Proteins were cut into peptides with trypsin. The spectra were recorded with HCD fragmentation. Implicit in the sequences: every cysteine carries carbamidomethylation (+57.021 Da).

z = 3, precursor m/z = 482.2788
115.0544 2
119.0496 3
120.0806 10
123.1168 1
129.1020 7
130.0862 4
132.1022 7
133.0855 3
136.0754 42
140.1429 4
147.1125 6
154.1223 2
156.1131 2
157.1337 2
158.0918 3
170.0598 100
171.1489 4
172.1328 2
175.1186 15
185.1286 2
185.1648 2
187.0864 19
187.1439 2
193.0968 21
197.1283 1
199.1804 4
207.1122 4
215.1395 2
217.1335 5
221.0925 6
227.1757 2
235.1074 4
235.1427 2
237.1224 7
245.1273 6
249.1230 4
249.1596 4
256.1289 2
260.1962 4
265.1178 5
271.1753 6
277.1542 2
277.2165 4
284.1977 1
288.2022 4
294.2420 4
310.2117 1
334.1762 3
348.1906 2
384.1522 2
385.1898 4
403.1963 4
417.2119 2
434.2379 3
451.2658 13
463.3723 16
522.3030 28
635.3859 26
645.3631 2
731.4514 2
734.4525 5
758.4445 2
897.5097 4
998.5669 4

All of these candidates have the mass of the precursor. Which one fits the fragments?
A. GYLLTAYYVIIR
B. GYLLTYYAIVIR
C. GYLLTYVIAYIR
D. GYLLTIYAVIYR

Best fit: C
Ion matches (b and y): 6 for A, 7 for B, 10 for C and 6 for D.

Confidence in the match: confident, 99%
Identified fragments: 136.0754 -> immonium Y; 158.0918 -> y1-NH3+; 175.1186 -> y1+; 193.0968 -> a2+; 221.0925 -> b2+; 271.1753 -> y2-NH3+; 284.1977 -> int. VIA; 288.2022 -> y2+; 334.1762 -> b3+; 348.1906 -> int. IAY; 434.2379 -> y3-NH3+; 451.2658 -> y3+; 522.3030 -> y4+; 635.3859 -> y5+; 734.4525 -> y6+; 897.5097 -> y7+; 998.5669 -> y8+